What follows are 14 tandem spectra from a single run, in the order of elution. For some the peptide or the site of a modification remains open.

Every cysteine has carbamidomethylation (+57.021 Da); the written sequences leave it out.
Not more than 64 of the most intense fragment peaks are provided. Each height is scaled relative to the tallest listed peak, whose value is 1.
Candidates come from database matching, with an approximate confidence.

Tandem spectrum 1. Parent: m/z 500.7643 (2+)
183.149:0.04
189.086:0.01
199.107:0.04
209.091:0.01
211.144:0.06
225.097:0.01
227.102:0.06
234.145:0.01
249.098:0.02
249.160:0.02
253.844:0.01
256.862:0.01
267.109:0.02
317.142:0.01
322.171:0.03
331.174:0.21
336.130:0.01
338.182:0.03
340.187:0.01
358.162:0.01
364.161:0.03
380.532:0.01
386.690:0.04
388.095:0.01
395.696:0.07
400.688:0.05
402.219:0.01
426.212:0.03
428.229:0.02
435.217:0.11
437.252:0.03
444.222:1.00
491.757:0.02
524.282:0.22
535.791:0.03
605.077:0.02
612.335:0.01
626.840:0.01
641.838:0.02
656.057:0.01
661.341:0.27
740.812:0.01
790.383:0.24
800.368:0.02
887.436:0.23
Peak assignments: no ion series assigned
Sequence: unassigned

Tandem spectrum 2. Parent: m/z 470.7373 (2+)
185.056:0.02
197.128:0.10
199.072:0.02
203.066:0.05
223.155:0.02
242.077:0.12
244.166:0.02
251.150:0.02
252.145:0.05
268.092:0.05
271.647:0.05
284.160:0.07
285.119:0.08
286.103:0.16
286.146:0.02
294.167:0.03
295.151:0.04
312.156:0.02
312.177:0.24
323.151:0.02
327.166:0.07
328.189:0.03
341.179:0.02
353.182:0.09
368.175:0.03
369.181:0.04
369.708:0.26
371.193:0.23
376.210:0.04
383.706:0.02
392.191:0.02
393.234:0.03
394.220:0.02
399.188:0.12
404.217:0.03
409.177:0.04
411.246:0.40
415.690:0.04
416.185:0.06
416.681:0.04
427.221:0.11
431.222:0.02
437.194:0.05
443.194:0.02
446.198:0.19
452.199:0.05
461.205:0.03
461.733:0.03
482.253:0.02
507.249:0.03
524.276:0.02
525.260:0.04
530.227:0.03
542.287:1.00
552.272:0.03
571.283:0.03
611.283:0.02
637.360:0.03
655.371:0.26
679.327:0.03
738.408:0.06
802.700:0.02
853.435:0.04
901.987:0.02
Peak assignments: no ion series assigned
Sequence: unassigned

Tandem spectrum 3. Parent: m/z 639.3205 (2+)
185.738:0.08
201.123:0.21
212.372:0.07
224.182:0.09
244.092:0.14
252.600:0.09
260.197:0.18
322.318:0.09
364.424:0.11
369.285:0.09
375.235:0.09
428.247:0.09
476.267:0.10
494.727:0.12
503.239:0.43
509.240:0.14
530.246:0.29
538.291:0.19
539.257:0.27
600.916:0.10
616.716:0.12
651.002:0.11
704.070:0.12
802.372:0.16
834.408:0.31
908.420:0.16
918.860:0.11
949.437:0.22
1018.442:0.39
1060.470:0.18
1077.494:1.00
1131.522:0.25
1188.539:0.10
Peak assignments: y(2) +LK 260.197 | y(4) +SE 476.267 | y(9)++ 538.291 | b(7) 802.372 | b(9) +SE 1018.442 | b(10) +L 1131.522
Sequence: SDQSRLDSELK
Confidence: more likely than not, 80%

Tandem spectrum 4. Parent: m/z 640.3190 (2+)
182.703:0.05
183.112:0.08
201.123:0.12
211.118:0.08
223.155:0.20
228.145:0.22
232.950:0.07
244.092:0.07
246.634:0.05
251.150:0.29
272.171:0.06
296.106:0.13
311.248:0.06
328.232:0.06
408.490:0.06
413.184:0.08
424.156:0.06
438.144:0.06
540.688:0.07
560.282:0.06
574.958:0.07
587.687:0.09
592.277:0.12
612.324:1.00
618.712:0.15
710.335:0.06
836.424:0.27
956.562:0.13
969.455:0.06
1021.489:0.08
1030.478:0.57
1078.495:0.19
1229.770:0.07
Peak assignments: no ion series assigned
Sequence: no reliable match

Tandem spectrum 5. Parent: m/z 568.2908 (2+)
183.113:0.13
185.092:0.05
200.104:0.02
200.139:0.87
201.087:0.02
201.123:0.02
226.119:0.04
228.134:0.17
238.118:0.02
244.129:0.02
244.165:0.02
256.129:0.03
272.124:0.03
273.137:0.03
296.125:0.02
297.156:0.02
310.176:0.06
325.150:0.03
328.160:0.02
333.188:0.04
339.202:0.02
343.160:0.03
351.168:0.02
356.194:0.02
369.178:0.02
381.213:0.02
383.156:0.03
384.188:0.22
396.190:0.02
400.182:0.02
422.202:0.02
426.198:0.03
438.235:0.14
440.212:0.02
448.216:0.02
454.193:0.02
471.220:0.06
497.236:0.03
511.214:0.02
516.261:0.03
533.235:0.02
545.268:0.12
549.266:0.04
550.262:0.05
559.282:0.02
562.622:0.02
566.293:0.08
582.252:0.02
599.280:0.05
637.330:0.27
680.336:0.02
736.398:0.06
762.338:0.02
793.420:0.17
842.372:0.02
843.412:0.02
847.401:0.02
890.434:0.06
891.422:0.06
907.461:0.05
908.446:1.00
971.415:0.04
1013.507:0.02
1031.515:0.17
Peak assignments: no ion series assigned
Sequence: unknown
A peptide near this m/z would explain some peaks: NLNGVAQGAYK/2 at m/z 567.80, with b(2) 228.134 | y(2) 310.176 | y(3) 381.213 | y(4) 438.235 | y(5) 566.293 | y(6) 637.330 | y(7) 736.398 | y(8) 793.420 | y(9) 907.461

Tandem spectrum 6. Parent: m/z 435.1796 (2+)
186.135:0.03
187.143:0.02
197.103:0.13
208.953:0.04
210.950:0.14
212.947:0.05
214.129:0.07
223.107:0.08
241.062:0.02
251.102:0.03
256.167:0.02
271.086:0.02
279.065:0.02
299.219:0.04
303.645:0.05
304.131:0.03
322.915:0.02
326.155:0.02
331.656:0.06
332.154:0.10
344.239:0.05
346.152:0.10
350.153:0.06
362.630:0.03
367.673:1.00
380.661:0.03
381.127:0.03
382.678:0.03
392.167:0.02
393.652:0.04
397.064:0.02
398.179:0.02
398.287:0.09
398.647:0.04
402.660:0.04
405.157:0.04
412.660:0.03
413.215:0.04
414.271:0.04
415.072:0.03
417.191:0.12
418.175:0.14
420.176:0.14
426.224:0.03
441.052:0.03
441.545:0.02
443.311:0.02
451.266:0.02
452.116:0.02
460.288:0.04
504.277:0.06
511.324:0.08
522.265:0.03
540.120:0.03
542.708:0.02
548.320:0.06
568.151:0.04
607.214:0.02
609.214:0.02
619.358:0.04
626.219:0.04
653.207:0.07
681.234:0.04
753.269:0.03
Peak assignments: no ion series assigned
Sequence: EDDEFSK
Confidence: less likely, 35%

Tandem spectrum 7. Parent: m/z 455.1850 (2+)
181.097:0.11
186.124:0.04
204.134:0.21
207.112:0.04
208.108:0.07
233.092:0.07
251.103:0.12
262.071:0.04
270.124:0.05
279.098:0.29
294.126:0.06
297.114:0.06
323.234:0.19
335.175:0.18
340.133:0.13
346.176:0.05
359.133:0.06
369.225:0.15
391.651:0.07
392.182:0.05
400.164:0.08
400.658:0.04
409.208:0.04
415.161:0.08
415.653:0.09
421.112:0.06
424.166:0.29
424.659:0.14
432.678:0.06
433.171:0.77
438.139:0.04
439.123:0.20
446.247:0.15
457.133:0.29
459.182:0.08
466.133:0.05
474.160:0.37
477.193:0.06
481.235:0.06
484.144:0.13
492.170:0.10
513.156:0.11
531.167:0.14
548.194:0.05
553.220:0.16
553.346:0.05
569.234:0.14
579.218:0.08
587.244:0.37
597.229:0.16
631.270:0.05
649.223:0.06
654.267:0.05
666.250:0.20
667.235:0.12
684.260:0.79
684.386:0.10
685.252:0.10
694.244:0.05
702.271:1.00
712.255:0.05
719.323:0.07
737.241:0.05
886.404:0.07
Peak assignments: no ion series assigned
Sequence: unassigned

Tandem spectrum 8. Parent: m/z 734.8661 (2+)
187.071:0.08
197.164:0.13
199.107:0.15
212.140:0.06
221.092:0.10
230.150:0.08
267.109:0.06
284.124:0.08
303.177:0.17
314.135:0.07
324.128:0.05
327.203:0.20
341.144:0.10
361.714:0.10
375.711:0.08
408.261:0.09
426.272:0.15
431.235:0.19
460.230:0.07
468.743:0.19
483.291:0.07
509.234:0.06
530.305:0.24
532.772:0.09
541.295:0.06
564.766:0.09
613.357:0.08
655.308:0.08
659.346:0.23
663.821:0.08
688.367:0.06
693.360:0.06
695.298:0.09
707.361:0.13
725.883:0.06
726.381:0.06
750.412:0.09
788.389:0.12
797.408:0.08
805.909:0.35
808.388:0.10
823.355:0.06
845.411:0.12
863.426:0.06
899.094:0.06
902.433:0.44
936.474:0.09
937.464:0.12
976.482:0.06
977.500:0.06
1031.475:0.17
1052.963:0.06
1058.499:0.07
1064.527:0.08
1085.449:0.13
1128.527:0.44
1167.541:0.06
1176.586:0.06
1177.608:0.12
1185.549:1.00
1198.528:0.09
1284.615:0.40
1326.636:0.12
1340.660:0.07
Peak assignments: no ion series assigned
Sequence: unidentified
A peptide near this m/z would explain some peaks: KLLEEHADQFDPTKVGPEGGEEVQGAR/4 at m/z 734.86, with y(3) 303.177 | y(4) 431.235 | y(5) 530.305 | b(5) 613.357 | y(6) 659.346 | b(6) 750.412 | y(7) 788.389 | y(8) 845.411 | y(9) 902.433 | b(8) 936.474 | y(10) 1031.475 | y(11) 1128.527 | y(12) 1185.549 | y(13) 1284.615 | b(11) 1326.636

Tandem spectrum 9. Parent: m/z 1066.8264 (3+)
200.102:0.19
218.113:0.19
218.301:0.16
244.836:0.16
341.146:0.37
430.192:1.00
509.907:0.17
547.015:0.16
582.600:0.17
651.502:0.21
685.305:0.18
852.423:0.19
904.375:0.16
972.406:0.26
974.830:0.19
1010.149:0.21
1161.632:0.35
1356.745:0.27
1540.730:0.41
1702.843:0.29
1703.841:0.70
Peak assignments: no ion series assigned
Sequence: none found

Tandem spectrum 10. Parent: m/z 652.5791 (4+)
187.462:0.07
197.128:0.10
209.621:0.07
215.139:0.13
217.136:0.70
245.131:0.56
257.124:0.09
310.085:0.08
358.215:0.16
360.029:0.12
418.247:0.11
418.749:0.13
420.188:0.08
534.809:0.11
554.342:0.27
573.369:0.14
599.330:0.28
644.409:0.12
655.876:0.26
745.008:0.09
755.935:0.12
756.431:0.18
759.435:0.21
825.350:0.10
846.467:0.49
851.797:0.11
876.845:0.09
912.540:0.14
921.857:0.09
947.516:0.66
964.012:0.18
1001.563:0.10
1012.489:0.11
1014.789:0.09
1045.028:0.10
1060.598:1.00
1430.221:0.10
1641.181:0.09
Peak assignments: no ion series assigned
Sequence: no reliable match

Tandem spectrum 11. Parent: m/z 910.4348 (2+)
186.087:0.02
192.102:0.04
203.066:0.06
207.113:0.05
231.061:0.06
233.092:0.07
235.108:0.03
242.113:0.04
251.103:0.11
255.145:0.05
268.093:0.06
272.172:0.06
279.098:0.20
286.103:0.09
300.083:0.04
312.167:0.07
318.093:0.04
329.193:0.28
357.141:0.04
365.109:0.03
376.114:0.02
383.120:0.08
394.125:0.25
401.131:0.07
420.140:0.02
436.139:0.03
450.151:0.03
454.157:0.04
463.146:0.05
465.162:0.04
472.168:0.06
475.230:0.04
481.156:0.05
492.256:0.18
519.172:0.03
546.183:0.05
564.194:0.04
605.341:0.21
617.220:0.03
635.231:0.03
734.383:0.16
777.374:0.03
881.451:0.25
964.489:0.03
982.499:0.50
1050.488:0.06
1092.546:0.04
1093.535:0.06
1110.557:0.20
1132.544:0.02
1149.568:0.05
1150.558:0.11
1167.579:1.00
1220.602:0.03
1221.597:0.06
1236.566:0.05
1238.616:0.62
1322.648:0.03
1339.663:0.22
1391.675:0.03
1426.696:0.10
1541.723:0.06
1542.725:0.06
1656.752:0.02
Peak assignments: y(7) 777.374 | y(9) +CI 1050.488 | y(10) +W 1236.566 | y(3)-H2O 329.193
Sequence: VAEGNLWCISVDEATR
Confidence: about even, 55%

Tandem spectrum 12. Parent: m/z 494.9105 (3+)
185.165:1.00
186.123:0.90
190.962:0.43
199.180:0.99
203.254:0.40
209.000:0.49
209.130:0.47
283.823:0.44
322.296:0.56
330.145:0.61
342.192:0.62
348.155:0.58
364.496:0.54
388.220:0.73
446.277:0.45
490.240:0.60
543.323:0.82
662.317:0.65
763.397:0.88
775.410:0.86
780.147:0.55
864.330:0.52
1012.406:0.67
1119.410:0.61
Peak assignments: no ion series assigned
Sequence: unassigned

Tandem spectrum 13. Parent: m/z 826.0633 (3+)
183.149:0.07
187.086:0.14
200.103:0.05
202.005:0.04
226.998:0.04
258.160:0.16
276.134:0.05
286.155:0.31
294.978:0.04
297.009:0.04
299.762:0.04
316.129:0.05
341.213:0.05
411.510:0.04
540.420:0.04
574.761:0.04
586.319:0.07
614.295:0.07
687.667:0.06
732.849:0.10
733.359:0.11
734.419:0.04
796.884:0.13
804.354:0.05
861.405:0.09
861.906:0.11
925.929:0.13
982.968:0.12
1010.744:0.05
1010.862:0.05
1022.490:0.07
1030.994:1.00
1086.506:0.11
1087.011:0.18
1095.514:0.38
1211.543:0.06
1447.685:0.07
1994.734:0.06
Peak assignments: no ion series assigned
Sequence: none found

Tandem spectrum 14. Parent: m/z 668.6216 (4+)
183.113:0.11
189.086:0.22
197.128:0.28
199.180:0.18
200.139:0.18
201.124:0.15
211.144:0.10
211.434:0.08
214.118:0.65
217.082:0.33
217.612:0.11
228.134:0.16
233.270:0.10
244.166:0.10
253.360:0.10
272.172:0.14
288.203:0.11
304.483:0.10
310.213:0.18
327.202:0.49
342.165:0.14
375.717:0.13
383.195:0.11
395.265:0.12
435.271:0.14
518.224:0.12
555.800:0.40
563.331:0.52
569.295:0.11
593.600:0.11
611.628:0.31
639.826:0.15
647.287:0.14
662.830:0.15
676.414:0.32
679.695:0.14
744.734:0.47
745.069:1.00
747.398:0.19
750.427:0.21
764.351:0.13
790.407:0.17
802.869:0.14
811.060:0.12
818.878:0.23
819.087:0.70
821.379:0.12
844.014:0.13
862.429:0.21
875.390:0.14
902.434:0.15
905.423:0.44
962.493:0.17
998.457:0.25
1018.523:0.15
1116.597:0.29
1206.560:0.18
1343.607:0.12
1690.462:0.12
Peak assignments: y(6) 750.427 | y(6)++ 375.717 | y(15)++ 862.429 | y(20)++ 1116.597 | y(20)+++ 744.734 | b(2) +VN 214.118 | b(3) +L 327.202 | internal IPV 310.213 | y(20)+++ M+1 745.069
Sequence: VNLIPVIAKADTLTDEEVTAFKQR
Confidence: highly likely, 90%
Elemental formula: C119H199N31O38 | Order not shown by the fragments: V1-N2, P5-K9, A10-V18, T19-R24

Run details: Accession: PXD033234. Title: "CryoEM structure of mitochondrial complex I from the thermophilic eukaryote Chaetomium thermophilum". The sample originates from Thermochaetoides thermophila. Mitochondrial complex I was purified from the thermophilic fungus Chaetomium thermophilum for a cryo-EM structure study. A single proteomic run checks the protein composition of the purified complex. The sample: material: purified mitochondrial complex I. The protein sample was treated with trypsin for digestion. Acquisition: HCD on Orbitrap Fusion Lumos.